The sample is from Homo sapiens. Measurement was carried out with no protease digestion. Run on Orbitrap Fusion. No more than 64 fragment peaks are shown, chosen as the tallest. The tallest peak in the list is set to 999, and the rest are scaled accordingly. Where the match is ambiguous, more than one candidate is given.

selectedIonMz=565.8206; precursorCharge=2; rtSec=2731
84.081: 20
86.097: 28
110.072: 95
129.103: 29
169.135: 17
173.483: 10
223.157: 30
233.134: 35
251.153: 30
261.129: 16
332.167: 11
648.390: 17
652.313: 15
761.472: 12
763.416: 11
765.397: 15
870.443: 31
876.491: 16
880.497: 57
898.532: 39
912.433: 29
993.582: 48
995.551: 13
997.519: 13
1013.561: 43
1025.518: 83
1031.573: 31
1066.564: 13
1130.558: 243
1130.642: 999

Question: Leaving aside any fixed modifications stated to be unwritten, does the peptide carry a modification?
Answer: Nope.

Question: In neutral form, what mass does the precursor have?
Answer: 1129.627 Da, where the mass equals 2 times (m/z − 1.00728).

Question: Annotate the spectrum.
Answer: {"880.497": "y7", "993.582": "y8 +L", "251.153": "b2 +HL", "898.532": "b7", "1013.561": "b8 +D", "995.551": "b8-H2O", "223.157": "a2", "1130.642": "prec", "84.081": "imm. K-NH3", "86.097": "imm. L/I", "110.072": "imm. H"}

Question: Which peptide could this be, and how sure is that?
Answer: HLSRYLKDV (confidence 0.99)
Likely also present: M[+15.9949]LAQDSHLLS (2+), giving b2 261.129, b3 332.167, y8 870.443, b8 912.433, b9 1025.518